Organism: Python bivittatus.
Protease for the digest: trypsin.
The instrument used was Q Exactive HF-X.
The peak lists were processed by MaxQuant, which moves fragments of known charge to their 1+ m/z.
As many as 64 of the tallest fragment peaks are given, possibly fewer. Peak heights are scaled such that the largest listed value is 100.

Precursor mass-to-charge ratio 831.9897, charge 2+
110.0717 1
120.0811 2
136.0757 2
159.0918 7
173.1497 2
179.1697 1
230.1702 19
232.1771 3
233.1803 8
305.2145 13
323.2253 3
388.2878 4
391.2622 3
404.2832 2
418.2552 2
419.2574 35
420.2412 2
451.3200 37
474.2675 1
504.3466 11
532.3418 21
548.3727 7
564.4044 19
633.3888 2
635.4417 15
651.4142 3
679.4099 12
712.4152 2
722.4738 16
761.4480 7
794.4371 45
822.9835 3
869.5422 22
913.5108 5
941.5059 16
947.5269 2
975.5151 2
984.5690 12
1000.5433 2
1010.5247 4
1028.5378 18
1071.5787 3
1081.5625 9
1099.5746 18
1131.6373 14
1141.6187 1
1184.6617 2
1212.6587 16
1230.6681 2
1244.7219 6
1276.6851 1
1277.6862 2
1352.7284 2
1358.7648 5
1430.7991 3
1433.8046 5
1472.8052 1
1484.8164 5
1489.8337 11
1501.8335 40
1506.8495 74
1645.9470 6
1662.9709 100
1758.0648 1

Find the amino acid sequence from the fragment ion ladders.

Precursor: m/z 831.9897; charge: 2+; neutral mass: 1661.965 Da.

y ions read from the C-terminal end; the starting point is water plus a proton (19.018):
y1 451.3200: +432.3022 = K(+304.21)
y2 564.4044: +113.0844 = L/I
y3 635.4417: +71.0373 = A
y4 722.4738: +87.0321 = S
y5 869.5422: +147.0684 = F
y6 984.5690: +115.0268 = D
y7 1131.6373: +147.0683 = F
y8 1244.7219: +113.0846 = L/I
The gap from the last y ion to the whole peptide (MH+) is 418.25, which corresponds to N with the terminal +304.21

We read the b series from the N-terminus, starting from a proton (1.007):
b1 419.2574: +418.2501 = N with the terminal +304.21
b2 532.3418: +113.0844 = L/I
b3 679.4099: +147.0681 = F
b4 794.4371: +115.0272 = D
b5 941.5059: +147.0688 = F
b6 1028.5378: +87.0319 = S
b7 1099.5746: +71.0368 = A
b8 1212.6587: +113.0841 = L/I
From the end of the b ladder to the whole peptide (MH+, less water): 432.30 = K(+304.21)

Calculated mass 1661.964 Da; matched peptide (+304.21)-NIFDFSALK(+304.21). These steps cannot tell L from I.

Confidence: 99%
Peak assignments: imm(F) = 120.0811, intact tag = 305.2145, a1+ = 391.2622, b1+ = 419.2574, y1+ = 451.3200, a2+ = 504.3466, b2+ = 532.3418, y2+ = 564.4044, y3+ = 635.4417, a3+ = 651.4142, b3+ = 679.4099, y4+ = 722.4738, b4+ = 794.4371, precursor-H2O++ = 822.9835, y5+ = 869.5422, a5+ = 913.5108, b5+ = 941.5059, y6+ = 984.5690, a6+ = 1000.5433, b6-H2O+ = 1010.5247, b6+ = 1028.5378, a7+ = 1071.5787, b7-H2O+ = 1081.5625, b7+ = 1099.5746, y7+ = 1131.6373, a8+ = 1184.6617, b8+ = 1212.6587, y8+ = 1244.7219, precursor+ = 1662.9709